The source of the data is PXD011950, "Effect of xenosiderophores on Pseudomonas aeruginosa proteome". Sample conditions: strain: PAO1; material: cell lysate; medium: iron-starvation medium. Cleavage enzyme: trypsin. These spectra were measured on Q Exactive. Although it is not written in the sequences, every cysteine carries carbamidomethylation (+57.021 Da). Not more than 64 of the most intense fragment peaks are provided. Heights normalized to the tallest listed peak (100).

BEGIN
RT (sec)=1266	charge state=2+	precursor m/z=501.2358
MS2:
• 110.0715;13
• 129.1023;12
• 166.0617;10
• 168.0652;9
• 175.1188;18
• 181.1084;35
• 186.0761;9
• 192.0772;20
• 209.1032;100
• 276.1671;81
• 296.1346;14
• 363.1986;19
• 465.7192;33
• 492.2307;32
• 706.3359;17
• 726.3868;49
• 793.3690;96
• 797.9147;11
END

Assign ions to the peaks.
* 175.1188 = y1 +R
* 276.1671 = y2 +T
* 363.1986 = y3 +S
* 706.3359 = y6 +LDD
* 793.3690 = y7 +S
* 465.7192 = y8++ +H
* 209.1032 = b2 +AH
* 296.1346 = b3 +S
* 181.1084 = a2
* 492.2307 = precursor-H2O++
* 110.0715 = immonium H

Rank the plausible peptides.
1) AHSLDDSTR (0.99)

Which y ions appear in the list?
y1, y2, y3, y6, y7 and y8.

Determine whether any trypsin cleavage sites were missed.
No missed cleavages.

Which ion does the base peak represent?
The m/z 209.1032 peak is b2, meaning the first 2 residues (AH), charge 1+.

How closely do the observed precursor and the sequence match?
Expected m/z 501.2360; deviation -0.3 ppm.